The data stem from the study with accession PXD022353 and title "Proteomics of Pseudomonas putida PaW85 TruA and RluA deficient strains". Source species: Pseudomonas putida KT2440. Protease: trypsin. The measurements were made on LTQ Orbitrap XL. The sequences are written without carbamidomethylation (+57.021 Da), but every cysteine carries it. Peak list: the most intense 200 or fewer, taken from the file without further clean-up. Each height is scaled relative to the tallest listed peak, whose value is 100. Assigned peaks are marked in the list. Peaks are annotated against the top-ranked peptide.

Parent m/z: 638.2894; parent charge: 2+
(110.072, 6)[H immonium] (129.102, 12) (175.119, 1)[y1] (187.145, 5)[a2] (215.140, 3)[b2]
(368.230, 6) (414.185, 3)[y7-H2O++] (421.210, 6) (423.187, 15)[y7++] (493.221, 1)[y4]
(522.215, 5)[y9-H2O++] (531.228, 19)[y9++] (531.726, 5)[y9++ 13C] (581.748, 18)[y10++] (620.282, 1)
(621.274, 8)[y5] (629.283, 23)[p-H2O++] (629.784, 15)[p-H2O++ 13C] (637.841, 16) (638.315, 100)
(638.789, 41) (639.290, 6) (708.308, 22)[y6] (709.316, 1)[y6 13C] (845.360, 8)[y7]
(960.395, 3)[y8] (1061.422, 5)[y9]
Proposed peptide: LTTDHSQCTGR
Probability correct: 99%
Next best: n/a
PTMs: only the fixed ones
Calculated mass: 1274.5673 Da
Error: -2.4 ppm
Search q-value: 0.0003
Protein match: ATP-dependent DNA helicase DinG (dinG, Q88NS9)
Order not shown by the fragments: C8-G10